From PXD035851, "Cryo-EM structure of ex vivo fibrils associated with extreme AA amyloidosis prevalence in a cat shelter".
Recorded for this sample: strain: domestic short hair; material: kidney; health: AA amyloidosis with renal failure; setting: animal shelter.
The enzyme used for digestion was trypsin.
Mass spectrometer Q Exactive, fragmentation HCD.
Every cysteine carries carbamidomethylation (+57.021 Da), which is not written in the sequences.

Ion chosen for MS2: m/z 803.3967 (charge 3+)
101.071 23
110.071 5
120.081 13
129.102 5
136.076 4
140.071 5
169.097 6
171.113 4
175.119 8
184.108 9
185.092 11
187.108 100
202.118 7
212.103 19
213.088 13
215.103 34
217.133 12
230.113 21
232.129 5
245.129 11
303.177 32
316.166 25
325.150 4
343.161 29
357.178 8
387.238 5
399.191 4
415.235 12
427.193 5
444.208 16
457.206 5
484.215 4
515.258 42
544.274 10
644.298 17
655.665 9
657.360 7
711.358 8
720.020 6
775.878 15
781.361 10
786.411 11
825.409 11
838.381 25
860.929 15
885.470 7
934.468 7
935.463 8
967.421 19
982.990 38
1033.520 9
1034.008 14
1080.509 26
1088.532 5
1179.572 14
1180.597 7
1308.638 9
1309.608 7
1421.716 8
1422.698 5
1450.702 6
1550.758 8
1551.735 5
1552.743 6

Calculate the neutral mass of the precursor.
Applying (m/z − 1.00728) × 3 yields 2407.168 Da.

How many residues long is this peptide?
The peptide is 22 residues long.

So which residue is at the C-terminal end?
R (arginine).

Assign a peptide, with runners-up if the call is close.
- DVQTPFAVELEVLEGHEPDAGR, 0.99

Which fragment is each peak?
[(101.07, "Q immonium"), (110.07, "H immonium"), (120.08, "F immonium"), (171.11, "int AV"), (175.12, "y1"), (185.09, "int PD-CO"), (187.11, "a2"), (202.12, "int QT-CO"), (212.10, "int QT-H2O"), (213.09, "int PD"), (215.10, "b2"), (217.13, "int PF-CO"), (230.11, "int QT"), (245.13, "int PF"), (303.18, "y3"), (316.17, "int PFA"), (325.15, "b3-H2O"), (343.16, "b3"), (415.24, "int PFAV"), (444.21, "b4"), (484.22, "y9++"), (515.26, "y5"), (544.27, "int PFAVE"), (644.30, "y6"), (657.36, "int PFAVEL"), (711.36, "y13++"), (775.88, "y14++"), (781.36, "y7"), (825.41, "y15++"), (838.38, "y8"), (860.93, "y16++"), (934.47, "y17++"), (967.42, "y9"), (982.99, "y18++"), (1033.52, "y19++"), (1080.51, "y10"), (1088.53, "y20-H2O++"), (1179.57, "y11"), (1421.72, "y13"), (1550.76, "y14")]